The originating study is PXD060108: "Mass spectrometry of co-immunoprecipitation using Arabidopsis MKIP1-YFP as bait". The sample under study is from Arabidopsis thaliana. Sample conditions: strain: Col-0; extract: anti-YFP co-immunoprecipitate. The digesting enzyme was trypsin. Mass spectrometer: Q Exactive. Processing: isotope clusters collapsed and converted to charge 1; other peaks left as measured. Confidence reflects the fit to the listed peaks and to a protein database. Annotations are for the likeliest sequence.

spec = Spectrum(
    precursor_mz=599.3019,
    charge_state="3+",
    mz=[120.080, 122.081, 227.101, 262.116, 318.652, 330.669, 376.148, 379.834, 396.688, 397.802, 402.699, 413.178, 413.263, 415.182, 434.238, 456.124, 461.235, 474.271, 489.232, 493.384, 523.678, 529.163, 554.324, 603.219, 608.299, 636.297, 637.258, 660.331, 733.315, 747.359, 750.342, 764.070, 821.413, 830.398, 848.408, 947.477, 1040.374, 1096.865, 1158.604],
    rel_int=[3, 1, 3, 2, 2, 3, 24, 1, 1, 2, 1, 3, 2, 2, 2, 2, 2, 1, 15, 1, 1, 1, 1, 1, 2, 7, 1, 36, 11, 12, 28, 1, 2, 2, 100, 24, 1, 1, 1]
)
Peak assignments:
y3: 434.238
y5: 660.331
y5^2: 330.669
y6: 747.359
y7: 848.408
y8: 947.477
b3: 376.148
b4: 489.232
b5: 636.297
b6: 750.342
y7-H2O: 830.398
b6-NH3: 733.315
a4: 461.235
internal PE: 227.101
internal FN: 262.116
internal PEW: 413.178
internal TSPE: 415.182
internal IFNV: 474.271
F immonium: 120.080
Best match: PYDIFNVVTSPEWTK - firm
Modified residues: none
Molecular formula: C85H122N18O25
Calculated monoisotopic mass: 1794.8829 Da
Precursor mass error: +0.6 ppm
Bonds covered: 9 of 14
Stretches of unproven order: P1-D3, P11-E12, W13-K15